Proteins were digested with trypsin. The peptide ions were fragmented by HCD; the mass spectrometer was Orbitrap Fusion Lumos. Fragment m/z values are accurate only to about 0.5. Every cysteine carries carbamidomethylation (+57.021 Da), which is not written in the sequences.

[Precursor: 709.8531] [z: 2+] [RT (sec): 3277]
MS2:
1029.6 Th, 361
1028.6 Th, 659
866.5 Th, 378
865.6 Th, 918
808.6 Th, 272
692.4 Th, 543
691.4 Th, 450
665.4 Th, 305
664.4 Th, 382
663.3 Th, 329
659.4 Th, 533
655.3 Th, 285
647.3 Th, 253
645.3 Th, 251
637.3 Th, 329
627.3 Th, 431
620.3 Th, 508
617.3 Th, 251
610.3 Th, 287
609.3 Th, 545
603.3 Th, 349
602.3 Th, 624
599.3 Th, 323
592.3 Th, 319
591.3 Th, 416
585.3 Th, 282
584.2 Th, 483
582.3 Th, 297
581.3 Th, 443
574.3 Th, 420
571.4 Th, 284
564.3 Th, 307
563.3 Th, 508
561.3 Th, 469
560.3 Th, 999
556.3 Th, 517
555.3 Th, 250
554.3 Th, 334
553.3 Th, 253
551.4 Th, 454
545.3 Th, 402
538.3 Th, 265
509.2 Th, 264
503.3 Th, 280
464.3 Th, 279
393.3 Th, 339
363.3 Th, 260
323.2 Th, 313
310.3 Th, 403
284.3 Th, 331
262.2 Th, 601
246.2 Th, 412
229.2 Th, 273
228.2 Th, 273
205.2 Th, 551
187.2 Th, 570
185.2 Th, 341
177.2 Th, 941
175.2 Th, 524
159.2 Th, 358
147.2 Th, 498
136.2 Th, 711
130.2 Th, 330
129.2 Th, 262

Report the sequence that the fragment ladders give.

The neutral mass calculated from the precursor m/z 709.8531 and charge 2+ is 1417.692 Da.

Start at 19.018 (water plus a proton) and follow the y series from the C-terminus:
y1 147.2: +128.2 = K/Q
y2 246.2: +99.0 = V
y3 393.3: +147.1 = F
y4 464.3: +71.0 = A
y5 551.4: +87.1 = S
y6 664.4: +113.0 = L/I
y8 808.6: +144.2 = a gap (could be G + S, in either order)
y9 865.6: +57.0 = G
y10 1028.6: +163.0 = Y
Subtract the last y ion from the whole peptide (MH+): 390.1 = an unresolved gap

b series, read from the N-terminus, starting from a proton (1.007):
b2 205.2: +204.2 = a gap (could be F + G, or G + M(+15.99), in either order)
b3 262.2: +57.0 = G
b5 554.3: +292.1 = a gap (could be E + Y, in either order)

Between the cleavages of b 262.2 and y 1028.6, by the precursor mass: 128.9 = E

From these steps alone: (204.2 Da)GEYG(144.2 Da)LSAFV(K/Q). Leu and Ile weigh the same, so both are written L.

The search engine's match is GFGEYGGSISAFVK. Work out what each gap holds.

204.2 = GF (calculated 204.090)
144.2 = GS (calculated 144.053)
Total: 1417.688 Da calculated, 1417.692 Da from the precursor.

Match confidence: near certain
What each peak is: y1-H2O = 129.2 | imm Y = 136.2 | y1 = 147.2 | a2 = 177.2 | b2-H2O = 187.2 | b2 = 205.2 | y2-H2O = 228.2 | y2-NH3 = 229.2 | y2 = 246.2 | b3 = 262.2 | a4 = 363.3 | y3 = 393.3 | y4 = 464.3 | y5 = 551.4 | b5 = 554.3 | y6-NH3 = 647.3 | y6 = 664.4 | y8 = 808.6 | y9 = 865.6 | y9 isotope = 866.5 | y10 = 1028.6 | y10 isotope = 1029.6